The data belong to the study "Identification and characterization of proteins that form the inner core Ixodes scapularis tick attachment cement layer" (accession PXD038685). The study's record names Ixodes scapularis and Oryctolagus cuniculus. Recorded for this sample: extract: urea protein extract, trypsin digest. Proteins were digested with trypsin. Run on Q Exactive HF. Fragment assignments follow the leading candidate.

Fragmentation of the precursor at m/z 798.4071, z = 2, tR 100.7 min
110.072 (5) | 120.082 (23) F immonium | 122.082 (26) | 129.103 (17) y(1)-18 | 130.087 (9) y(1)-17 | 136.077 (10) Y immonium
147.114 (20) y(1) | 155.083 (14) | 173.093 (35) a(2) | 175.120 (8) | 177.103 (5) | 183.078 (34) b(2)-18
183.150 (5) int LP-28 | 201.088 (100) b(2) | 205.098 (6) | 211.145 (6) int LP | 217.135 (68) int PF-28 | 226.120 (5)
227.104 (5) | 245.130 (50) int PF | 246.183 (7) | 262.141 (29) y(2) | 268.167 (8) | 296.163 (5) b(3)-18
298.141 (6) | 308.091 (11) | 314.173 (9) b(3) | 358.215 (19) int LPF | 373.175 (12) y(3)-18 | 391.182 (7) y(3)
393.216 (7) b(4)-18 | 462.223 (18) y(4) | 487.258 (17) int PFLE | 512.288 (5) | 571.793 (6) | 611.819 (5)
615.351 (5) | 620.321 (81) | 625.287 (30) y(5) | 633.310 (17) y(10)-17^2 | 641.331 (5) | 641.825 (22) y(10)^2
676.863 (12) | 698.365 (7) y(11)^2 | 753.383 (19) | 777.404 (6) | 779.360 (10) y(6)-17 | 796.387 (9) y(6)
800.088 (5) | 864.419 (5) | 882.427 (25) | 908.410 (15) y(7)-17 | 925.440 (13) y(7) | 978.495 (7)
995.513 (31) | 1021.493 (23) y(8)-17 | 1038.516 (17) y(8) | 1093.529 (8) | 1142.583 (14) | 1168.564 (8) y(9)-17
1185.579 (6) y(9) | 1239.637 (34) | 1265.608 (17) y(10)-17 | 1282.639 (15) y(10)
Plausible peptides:
* EALPFLEK(carb)YAEDK (confidence 65%)
Neutral mass: 1594.800 Da